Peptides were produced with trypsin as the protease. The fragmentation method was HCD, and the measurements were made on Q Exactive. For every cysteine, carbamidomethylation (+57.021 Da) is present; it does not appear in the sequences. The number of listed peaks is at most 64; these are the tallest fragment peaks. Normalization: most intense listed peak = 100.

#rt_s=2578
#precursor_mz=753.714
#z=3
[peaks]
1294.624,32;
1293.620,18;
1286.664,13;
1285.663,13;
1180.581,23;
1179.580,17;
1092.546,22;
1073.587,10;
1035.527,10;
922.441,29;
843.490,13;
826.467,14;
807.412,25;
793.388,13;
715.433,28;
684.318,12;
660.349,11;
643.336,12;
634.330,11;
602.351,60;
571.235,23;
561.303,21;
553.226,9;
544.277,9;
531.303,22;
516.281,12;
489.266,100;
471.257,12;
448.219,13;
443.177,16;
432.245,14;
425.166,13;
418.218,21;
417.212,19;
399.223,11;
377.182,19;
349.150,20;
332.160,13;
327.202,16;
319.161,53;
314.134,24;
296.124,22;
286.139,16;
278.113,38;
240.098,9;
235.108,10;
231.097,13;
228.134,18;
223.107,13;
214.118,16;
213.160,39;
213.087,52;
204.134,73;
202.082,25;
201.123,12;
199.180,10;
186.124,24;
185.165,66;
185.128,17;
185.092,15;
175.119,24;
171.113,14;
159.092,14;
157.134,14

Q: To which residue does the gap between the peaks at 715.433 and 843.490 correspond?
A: The residue mass of glutamine (Q) is 128.059, which matches the gap of 128.057.

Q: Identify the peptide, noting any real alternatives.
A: LAYNVYSYPDTEQLIGLDGK
Estimated probability: 99%
Lower-ranked matches: none found

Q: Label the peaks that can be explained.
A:
* 204.134 = y2
* 319.161 = y3
* 432.245 = y4
* 489.266 = y5
* 602.351 = y6
* 715.433 = y7
* 843.490 = y8
* 1073.587 = y10
* 1285.663 = y12
* 643.336 = y12++
* 185.128 = b2
* 561.303 = b5
* 186.124 = y2-H2O
* 471.257 = y5-H2O
* 826.467 = y8-NH3
* 634.330 = y12-H2O++
* 544.277 = b5-NH3
* 793.388 = b7-H2O
* 157.134 = a2
* 286.139 = int(GLD)
* 296.124 = int(PDT-H2O)
* 314.134 = int(PDT)
* 349.150 = int(AYN)
* 377.182 = int(YNV)
* 399.223 = int(IGLD)
* 443.177 = int(PDTE)
* 448.219 = int(AYNV)
* 571.235 = int(PDTEQ)
* 684.318 = int(PDTEQL)
* 1286.664 = y12 iso1
Likely co-fragmented peptide: VLNSGLDFELGWR [z=2] - y1 175.119, b2 213.160, b3 327.202, y3 418.218, y4 531.303, y5 660.349, y6 807.412, y7 922.441, y8 1035.527, y9 1092.546, y10 1179.580, y11 1293.620